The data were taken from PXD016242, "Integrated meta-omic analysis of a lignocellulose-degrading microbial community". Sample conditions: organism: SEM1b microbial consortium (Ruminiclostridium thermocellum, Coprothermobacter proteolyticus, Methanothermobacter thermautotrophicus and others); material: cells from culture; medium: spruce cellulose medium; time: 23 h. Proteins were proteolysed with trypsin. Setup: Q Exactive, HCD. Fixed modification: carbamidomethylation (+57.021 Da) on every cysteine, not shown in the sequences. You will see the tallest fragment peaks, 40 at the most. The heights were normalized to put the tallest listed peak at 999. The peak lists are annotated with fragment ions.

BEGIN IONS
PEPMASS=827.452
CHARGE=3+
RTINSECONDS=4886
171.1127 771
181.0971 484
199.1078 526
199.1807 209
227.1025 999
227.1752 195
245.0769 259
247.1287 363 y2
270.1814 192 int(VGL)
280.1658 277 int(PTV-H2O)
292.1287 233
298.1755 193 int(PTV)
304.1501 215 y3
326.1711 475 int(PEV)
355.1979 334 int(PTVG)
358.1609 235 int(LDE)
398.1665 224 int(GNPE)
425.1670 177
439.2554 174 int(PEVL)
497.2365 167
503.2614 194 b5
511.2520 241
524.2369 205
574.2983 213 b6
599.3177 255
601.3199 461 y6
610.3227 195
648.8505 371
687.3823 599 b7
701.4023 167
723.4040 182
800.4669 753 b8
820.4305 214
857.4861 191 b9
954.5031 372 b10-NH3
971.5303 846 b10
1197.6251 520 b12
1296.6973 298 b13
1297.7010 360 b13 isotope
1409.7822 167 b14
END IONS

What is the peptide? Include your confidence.
VGFAQALIGNPEVLILDEPTVGLD
Estimated probability: 99%

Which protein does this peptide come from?
ABC transporter related protein (Cthe_2706, A3DIX6, Acetivibrio thermocellus), residues 141 to 164.

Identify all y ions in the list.
y2, y3 and y6.